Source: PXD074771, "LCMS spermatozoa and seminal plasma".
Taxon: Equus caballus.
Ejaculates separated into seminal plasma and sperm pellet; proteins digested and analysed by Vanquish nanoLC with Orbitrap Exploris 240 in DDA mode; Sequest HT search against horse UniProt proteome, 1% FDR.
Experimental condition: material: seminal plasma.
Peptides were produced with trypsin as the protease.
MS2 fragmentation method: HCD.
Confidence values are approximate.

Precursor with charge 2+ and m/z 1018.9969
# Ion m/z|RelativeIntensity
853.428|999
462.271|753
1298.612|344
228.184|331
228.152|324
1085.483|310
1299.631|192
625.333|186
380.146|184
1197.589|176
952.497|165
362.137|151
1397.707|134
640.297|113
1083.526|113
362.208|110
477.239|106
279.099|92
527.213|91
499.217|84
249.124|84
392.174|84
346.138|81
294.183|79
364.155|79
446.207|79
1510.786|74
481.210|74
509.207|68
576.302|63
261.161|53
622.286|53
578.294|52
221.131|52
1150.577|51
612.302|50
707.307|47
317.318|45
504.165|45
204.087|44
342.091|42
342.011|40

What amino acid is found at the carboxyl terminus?
Lysine, written K.

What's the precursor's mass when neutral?
2035.979 Da = 2 × (m/z − 1.00728).

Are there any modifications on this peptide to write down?
Modifications to report: none.

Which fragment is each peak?
853.428 y7
462.271 y4
1298.612 y11
1085.483 b9
625.333 y5
380.146 b3
1197.589 y10
952.497 y8
362.137 b3-H2O
1397.707 y12
640.297 b5
1083.526 y9
362.208 internal-TFL
279.099 b2
527.213 b4
499.217 a4
249.124 internal-TF
294.183 y2
446.207 internal-VTNM
1510.786 y13
509.207 b4-H2O
261.161 internal-FL
622.286 b5-H2O
221.131 internal-TF-CO
612.302 a5

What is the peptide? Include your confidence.
YDTFLVTNMVPMYPAFK
P(correct): 99%

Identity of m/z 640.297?
mz=640.297; ion=b5; description=the first 5 residues (YDTFL), charge 1+

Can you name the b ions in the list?
b2, b3, b4, b5 and b9.

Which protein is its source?
Autotaxin (ENPP2, A0A3Q2HYR4), residues 842 to 858.

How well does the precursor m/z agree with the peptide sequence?
The theoretical value, m/z 1018.9966, yields a relative error of +0.2 ppm.